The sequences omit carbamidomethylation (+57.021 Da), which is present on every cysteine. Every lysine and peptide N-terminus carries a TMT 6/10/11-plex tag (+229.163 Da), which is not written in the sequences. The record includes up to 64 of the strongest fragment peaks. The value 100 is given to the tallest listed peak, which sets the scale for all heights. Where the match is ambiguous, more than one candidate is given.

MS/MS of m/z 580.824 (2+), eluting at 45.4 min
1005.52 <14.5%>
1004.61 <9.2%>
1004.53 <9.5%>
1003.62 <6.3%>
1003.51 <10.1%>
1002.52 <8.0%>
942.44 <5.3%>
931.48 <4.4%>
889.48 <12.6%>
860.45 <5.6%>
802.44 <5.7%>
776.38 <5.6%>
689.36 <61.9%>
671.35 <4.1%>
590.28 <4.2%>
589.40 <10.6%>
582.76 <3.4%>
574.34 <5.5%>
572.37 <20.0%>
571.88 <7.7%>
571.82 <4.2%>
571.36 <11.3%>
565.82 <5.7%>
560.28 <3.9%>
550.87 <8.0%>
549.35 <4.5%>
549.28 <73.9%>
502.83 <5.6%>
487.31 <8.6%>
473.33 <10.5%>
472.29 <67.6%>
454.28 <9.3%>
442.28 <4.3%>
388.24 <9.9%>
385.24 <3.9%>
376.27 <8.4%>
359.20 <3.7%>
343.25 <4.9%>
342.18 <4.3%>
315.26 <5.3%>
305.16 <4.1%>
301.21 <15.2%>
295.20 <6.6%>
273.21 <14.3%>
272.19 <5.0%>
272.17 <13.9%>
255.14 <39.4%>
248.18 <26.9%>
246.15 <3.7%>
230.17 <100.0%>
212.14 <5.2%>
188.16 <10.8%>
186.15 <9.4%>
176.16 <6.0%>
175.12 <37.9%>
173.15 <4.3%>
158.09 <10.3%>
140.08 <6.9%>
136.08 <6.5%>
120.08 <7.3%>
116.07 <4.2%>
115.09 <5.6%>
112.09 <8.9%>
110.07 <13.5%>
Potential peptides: {"ASVSDLSPR": "high"}
Mods: only the fixed ones | Molecular formula: C46[13C]4H86N13[15N]O17 | Matched intensity: 53% | Backbone bonds with an ion: 8 of 8 | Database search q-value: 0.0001 | Source protein: Thyroid hormone receptor-associated protein 3 (Thrap3, Q569Z6) | Organism: Mus musculus | Observed mass: 1159.633 Da | Residues the ladder does not order: none
Matched peaks: R-NH3 immonium (112.09); y1-NH3 (158.09); y1 (175.12); intact tag (230.17); y2-NH3 (255.14); y2 (272.17); a1 (273.21); b1 (301.21); y3-NH3 (342.18); y3 (359.20); b2 (388.24); y4-H2O (454.28); y4 (472.29); b3 (487.31); p-H2O++ (571.82); b4 (574.34); b5-H2O (671.35); b5 (689.36); b6 (802.44); y8 (860.45); b7 (889.48)

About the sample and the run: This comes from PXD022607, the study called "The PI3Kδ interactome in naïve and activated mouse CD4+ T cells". Species sampled: Mus musculus. Recorded for this sample: material: CD4+ T cell blasts; extract: streptavidin affinity purification; mixed: p110δ-AviTag vs control pull-down, unstimulated vs TCR-stimulated. Digestion protease: trypsin. Which instrument and fragmentation? Q Exactive Plus and HCD.